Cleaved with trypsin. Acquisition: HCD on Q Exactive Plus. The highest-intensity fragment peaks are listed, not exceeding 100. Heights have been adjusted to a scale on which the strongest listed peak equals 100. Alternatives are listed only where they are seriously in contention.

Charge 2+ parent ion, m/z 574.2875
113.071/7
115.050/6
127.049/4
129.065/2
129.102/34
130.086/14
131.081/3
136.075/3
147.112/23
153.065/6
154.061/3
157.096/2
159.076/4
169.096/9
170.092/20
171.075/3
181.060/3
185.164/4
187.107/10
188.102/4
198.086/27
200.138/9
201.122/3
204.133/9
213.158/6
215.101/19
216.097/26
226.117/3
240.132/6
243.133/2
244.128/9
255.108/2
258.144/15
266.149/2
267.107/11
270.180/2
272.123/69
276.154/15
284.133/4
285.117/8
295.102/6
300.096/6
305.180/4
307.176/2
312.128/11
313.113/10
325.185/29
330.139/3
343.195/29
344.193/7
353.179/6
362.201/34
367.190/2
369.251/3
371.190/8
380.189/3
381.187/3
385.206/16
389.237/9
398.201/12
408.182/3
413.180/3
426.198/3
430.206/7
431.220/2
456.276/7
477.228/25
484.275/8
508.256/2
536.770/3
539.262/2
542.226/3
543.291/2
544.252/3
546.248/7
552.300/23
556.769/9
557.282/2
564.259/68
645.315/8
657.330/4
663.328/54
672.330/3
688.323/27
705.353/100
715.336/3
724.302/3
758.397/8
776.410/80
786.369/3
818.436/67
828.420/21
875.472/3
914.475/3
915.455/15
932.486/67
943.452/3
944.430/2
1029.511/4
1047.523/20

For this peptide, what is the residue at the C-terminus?
It is lysine (K).

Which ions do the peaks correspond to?
- 705.353: y5
- 932.486: y7
- 818.436: y6
- 129.102: y1-H2O
- 688.323: y5-NH3
- 198.086: b3-H2O
- 216.097: b3
- 552.300: y4
- 147.112: y1
- 915.455: y7-NH3
- 276.154: y2
- 258.144: y2-H2O
- 130.086: y1-NH3
- 312.128: b4-H2O
- 313.113: b4-NH3
- 389.237: y3
- 430.206: int(IH(ox)Y)
- 115.050: b2
- 353.179: y5 2+
- 188.102: a3
- 330.139: b4
- 136.075: imm. Y
- 536.770: y9-H2O 2+
- 914.475: y7-H2O
- 381.187: int(NIH(ox))
- 544.252: int(NIH(ox)Y)
- 426.198: b5-NH3
- 543.291: int(IH(ox)YL)
- 508.256: y8-H2O 2+

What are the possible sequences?
- GGTNIH(ox)YLEK - 90%